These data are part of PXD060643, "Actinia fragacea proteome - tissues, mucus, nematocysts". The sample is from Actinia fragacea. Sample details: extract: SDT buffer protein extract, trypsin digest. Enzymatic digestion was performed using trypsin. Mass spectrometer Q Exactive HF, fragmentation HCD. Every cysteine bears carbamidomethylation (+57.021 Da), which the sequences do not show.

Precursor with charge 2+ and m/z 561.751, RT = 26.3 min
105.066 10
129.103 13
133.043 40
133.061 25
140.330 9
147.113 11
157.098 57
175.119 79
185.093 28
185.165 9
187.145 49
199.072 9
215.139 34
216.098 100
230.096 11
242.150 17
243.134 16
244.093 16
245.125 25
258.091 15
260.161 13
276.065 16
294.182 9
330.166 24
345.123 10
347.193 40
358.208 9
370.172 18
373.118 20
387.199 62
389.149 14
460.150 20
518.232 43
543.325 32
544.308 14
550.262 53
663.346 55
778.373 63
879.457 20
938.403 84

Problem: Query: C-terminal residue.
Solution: Arginine, R.

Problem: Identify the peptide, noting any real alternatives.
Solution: SPCDLYPDR (0.99)

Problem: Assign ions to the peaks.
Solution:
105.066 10 unassigned
129.103 13 unassigned
133.043 40 Imm-C(cam)
133.061 25 unassigned
140.330 9 unassigned
147.113 11 unassigned
157.098 57 a2
175.119 79 y1
185.093 28 b2
185.165 9 unassigned
187.145 49 unassigned
199.072 9 unassigned
215.139 34 unassigned
216.098 100 unassigned
230.096 11 PC-CO internal
242.150 17 unassigned
243.134 16 unassigned
244.093 16 unassigned
245.125 25 unassigned
258.091 15 PC internal
260.161 13 unassigned
276.065 16 CD internal
294.182 9 unassigned
330.166 24 unassigned
345.123 10 b3
347.193 40 unassigned
358.208 9 unassigned
370.172 18 y3-NH3
373.118 20 PCD internal
387.199 62 y3
389.149 14 CDL internal
460.150 20 b4
518.232 43 y8++
543.325 32 unassigned
544.308 14 unassigned
550.262 53 y4
663.346 55 y5
778.373 63 y6
879.457 20 unassigned
938.403 84 y7